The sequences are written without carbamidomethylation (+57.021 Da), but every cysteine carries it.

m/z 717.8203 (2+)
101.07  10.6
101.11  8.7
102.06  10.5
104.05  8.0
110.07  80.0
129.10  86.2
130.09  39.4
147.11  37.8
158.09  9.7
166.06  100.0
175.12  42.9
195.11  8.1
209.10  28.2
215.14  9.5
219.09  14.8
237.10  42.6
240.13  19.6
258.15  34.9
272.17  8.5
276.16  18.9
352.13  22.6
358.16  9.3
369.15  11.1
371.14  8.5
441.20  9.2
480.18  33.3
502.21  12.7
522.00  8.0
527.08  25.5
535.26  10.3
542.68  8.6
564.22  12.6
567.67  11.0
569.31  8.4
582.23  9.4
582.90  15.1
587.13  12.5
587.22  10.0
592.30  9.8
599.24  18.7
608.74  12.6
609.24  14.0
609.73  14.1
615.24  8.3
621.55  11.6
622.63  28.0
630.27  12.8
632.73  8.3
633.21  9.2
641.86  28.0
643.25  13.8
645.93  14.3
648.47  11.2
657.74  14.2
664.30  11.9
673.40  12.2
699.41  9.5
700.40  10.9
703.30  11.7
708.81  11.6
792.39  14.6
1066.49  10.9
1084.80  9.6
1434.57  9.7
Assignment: (+27.99)-HADQYKEQMEK 0.90
Modifications: formylation on the N-terminus | Molecular formula: C60H91N17O22S | Theoretical neutral mass: 1433.6245 Da | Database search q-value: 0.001 | Organism: Mus musculus | Precursor neutral mass: 1433.626 Da | Stretches of unproven order: Q8-M9
Ions assigned: 147.11 (y1), 276.16 (y2), 535.26 (y4), 664.30 (y5), 792.39 (y6), 166.06 (b1), 237.10 (b2), 352.13 (b3), 480.18 (b4), 643.25 (b5), 129.10 (y1-H2O), 130.09 (y1-NH3), 258.15 (y2-H2O), 1066.49 (y8-NH3), 219.09 (b2-H2O), 209.10 (a2), 708.81 (precursor-H2O++), 101.07 (Q immonium), 101.11 (K immonium), 102.06 (E immonium), 104.05 (M immonium), 110.07 (H immonium)

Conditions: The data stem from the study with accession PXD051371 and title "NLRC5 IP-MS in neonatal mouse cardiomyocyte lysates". Biological source: Mus musculus. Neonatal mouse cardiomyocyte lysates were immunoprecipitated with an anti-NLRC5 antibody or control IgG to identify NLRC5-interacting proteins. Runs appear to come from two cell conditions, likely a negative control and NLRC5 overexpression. Protease: trypsin. MS instrument: Q Exactive HF | fragmentation: HCD.